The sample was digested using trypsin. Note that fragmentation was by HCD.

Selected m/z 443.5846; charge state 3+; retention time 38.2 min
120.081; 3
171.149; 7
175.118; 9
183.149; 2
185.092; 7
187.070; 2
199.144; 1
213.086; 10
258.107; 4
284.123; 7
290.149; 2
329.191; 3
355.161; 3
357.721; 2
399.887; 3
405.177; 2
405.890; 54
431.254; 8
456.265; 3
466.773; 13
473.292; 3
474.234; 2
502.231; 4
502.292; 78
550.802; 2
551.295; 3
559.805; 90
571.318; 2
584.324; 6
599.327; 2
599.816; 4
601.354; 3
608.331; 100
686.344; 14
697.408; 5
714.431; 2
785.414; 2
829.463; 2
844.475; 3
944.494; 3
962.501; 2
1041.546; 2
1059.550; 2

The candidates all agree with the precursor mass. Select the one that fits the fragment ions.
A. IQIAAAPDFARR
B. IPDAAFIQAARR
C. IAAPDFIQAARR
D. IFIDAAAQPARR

Which one? B, IPDAAFIQAARR. The number of matched b and y ions is 2 for A, 10 for B, 7 for C and 2 for D.

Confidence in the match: 0.99
Assigned peaks: 120.081 -> imm F; 175.118 -> y1+; 183.149 -> a2+; 185.092 -> PD-CO internal; 187.070 -> DA internal; 213.086 -> PD internal; 258.107 -> DAA internal; 284.123 -> PDA internal; 290.149 -> AAF internal; 355.161 -> PDAA internal; 357.721 -> y6++; 405.177 -> DAAF internal; 405.890 -> y11+++; 431.254 -> y7++; 456.265 -> y4-NH3+; 466.773 -> y8++; 473.292 -> y4+; 502.231 -> PDAAF internal; 502.292 -> y9++; 550.802 -> y10-H2O++; 551.295 -> y10-NH3++; 559.805 -> y10++; 584.324 -> y5-NH3+; 599.327 -> y11-H2O++; 599.816 -> y11-NH3++; 601.354 -> y5+; 608.331 -> y11++; 697.408 -> y6-NH3+; 714.431 -> y6+; 844.475 -> y7-NH3+